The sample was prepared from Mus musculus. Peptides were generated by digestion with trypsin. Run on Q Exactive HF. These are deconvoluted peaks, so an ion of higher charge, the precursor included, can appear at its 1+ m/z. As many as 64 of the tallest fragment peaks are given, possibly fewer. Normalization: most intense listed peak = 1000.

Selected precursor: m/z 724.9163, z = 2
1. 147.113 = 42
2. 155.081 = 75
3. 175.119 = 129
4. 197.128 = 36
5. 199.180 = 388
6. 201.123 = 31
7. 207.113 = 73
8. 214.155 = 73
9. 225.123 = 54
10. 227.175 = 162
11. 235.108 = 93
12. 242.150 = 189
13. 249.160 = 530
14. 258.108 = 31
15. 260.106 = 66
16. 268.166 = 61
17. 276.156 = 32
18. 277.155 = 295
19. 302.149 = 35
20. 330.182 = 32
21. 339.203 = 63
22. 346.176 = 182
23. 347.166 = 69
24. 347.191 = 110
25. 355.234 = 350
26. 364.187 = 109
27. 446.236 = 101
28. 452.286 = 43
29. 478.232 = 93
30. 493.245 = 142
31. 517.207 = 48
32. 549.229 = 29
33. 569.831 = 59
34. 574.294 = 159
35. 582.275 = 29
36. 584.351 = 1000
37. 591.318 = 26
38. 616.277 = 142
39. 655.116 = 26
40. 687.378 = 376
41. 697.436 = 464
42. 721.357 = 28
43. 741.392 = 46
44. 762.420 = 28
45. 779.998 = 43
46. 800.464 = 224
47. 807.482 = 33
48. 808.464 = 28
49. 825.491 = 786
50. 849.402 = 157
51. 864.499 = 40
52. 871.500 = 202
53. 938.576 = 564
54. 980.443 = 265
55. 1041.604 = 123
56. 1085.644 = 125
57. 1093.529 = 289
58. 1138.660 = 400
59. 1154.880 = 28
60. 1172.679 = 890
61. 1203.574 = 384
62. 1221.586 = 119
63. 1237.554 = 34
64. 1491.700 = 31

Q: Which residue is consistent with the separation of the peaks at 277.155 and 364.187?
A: The residue mass of serine (S) is 87.032, which matches the gap of 87.032.

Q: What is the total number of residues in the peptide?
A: Length: 12 residues.

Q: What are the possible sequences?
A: YLSFIQLPLAQR
Confidence: 0.99
Competing matches: none

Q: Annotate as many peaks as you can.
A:
175.119 → y1
201.123 → int(LS)
207.113 → int(SF-CO)
214.155 → int(IQ-CO)
235.108 → int(SF)
242.150 → int(IQ)
249.160 → a2
277.155 → b2
339.203 → int(QLP)
346.176 → b3-H2O
355.234 → int(IQL)
364.187 → b3
452.286 → int(IQLP)
493.245 → b4-H2O
584.351 → y5
697.436 → y6
808.464 → y7-NH3
825.491 → y7
938.576 → y8
1085.644 → y9
1172.679 → y10

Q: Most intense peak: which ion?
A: m/z 584.351 is y5: the last 5 residues (PLAQR), charge 1+.